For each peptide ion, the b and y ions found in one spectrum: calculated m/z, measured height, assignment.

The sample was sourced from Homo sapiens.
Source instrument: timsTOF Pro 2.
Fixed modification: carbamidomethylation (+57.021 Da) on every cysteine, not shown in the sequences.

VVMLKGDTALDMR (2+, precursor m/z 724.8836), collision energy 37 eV
<peaks>
306.159 [100%] y2
878.404 [84%] y8
1006.499 [72%] y9
330.185 [61%] b3
706.355 [53%] y6
821.382 [53%] y7
1119.583 [44%] y10
605.308 [37%] y5
915.497 [30%] b9
1250.623 [28%] y11
1143.608 [27%] b11
443.269 [21%] b4
534.270 [19%] y4
421.186 [18%] y3
628.385 [17%] b6
743.412 [11%] b7
</peaks>

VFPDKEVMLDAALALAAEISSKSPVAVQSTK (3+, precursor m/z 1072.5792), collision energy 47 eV
<peaks>
815.430 [100%] b7
858.481 [84%] y17 2+
1059.554 [80%] b9
1135.634 [74%] y23 2+
562.320 [66%] y5
986.060 [59%] y20 2+
1242.656 [59%] b24 2+
916.510 [56%] y9
1086.567 [56%] b21 2+
609.838 [51%] y12 2+
1201.154 [48%] y24 2+
1250.688 [47%] y25 2+
1044.605 [46%] y10
623.313 [45%] b11 2+
1379.257 [45%] y27 2+
658.831 [43%] b12 2+
1315.209 [38%] y26 2+
716.361 [37%] b6
1485.297 [28%] y29 2+
463.251 [25%] y4
666.380 [24%] y13 2+
807.434 [24%] b15 2+
1079.092 [24%] y22 2+
732.425 [23%] y7
1218.669 [13%] y12
1429.740 [13%] b13
1131.637 [11%] y11
1602.870 [11%] y16
</peaks>

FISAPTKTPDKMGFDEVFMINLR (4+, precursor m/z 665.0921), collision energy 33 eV
<peaks>
646.370 [100%] y5
793.439 [49%] y6
515.330 [48%] y4
261.160 [27%] b2
402.246 [25%] y3
288.203 [22%] y2
892.507 [21%] y7
348.192 [20%] b3
956.968 [18%] y16 2+
1071.540 [14%] y18 2+
745.424 [14%] b7
1471.707 [13%] y12
883.427 [12%] b16 2+
617.329 [11%] b6
1021.550 [11%] y8
419.229 [6%] b4
472.266 [6%] b9 2+
1120.066 [6%] y19 2+
397.223 [5%] y6 2+
1340.667 [5%] y11
1374.709 [5%] b13
</peaks>

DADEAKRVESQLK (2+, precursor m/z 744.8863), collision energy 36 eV
<peaks>
302.098 [100%] b3
475.287 [66%] y4
1014.485 [43%] b9
1229.576 [42%] b11
786.374 [37%] b7
431.141 [34%] b4
604.330 [33%] y5
</peaks>

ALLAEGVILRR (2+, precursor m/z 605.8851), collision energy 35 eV
<peaks>
555.314 [100%] b6
713.478 [84%] y6
842.521 [74%] y7
1026.642 [62%] y9
557.388 [61%] y4
913.558 [58%] y8
444.304 [41%] y3
331.220 [38%] y2
656.457 [33%] y5
1036.651 [33%] b10
767.466 [19%] b8
654.382 [16%] b7
298.213 [14%] b3
369.250 [14%] b4
</peaks>